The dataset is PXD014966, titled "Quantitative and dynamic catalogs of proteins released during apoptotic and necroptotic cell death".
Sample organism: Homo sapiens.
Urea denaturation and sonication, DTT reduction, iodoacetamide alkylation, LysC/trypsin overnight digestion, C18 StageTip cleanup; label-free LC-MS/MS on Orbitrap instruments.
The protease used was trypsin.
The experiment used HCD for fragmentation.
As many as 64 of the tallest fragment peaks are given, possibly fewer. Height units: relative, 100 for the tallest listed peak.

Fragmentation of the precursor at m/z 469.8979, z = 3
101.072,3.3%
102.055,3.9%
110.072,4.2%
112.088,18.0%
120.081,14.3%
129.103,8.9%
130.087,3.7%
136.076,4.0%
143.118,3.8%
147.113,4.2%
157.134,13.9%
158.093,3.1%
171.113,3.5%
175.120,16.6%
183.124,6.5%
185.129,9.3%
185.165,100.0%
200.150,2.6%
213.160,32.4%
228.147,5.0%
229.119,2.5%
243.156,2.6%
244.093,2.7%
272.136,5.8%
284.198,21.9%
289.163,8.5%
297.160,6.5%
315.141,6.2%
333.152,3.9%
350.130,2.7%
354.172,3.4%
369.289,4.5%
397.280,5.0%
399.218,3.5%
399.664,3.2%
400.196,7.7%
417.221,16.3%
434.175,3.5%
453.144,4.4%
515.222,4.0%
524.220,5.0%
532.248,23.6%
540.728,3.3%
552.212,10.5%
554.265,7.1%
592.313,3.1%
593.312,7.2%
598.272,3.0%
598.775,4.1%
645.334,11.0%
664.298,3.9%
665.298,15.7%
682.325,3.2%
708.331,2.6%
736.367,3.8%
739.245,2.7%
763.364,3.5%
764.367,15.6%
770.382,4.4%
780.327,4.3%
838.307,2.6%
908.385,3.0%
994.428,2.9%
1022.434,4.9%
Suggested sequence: LVAIVDVIDQNR and an iron(III) ion in place of three protons (+52.911 Da), position not fixed by the fragments [90%]
From protein: Large ribosomal subunit protein eL14 (RPL14, P50914)
Residues: 24-35
Neutral mass: 1406.672 Da
Identified fragments: 185.165: a2 | 213.160: b2 | 532.248: y4 | 284.198: b3 | 112.088: imm. R-NH3 | 175.120: y1 | 417.221: y3 | 157.134: int. AI-CO | 645.334: y5 | 185.129: int. AI | 289.163: y2 | 400.196: y3-NH3 | 272.136: y2-NH3 | 397.280: b4 | 369.289: a4 | 598.775: y10²⁺ isotope | 515.222: y4-NH3 | 143.118: int. VA-CO | 171.113: int. VA | 763.364: b7 | 101.072: imm. Q | 158.093: y1-NH3 | 598.272: y10²⁺ | 244.093: int. DQ | 229.119: int. ID